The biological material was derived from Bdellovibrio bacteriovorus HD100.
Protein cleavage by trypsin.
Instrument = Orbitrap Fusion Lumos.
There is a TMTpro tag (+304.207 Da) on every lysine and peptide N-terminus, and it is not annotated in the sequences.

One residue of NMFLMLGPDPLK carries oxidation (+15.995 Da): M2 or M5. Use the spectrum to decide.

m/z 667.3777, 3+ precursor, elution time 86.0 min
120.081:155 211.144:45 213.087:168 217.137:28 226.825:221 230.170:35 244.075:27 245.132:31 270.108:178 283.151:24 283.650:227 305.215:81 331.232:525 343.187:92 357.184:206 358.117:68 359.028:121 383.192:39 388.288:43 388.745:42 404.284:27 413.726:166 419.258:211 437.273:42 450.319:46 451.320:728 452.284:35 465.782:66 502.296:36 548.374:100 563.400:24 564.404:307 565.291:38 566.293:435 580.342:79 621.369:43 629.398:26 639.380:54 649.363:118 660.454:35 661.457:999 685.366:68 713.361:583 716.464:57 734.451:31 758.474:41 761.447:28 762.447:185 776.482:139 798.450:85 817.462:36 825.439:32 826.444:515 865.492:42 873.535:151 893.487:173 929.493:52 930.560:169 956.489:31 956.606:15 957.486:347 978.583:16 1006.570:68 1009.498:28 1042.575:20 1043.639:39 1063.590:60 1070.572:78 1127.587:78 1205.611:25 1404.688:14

ion(s): b2 at 566.293, b3 at 713.361 and b4 at 826.444 | fits: M2 | does not fit: M5. Site assignment: M2 (NM[+15.9949]FLMLGPDPLK).

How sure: 99%
Annotated peaks: 661.457 is y3, 451.320 is y1, 713.361 is b3, 331.232 is y3²⁺, 826.444 is b4, 566.293 is b2, 957.486 is b5, 564.404 is y2, 419.258 is b1, 762.447 is b4-CH4SO, 270.108 is int GPD, 893.487 is b5-CH4SO, 930.560 is y6, 213.087 is int PD, 120.081 is F immonium, 873.535 is y5, 776.482 is y4, 649.363 is b3-CH4SO, 798.450 is a4, 305.215 is tag ion, 1070.572 is b6, 1127.587 is b7, 685.366 is a3, 1006.570 is b6-CH4SO, 465.782 is y6²⁺, 1063.590 is b7-CH4SO, 929.493 is a5, 211.144 is int PL, 437.273 is y5²⁺, 388.745 is y4²⁺, 758.474 is y4-H2O, 1043.639 is y7, 383.192 is int LGPD, 502.296 is b2-CH4SO, 245.132 is int LM, 217.137 is int LM-CO, 1042.575 is a6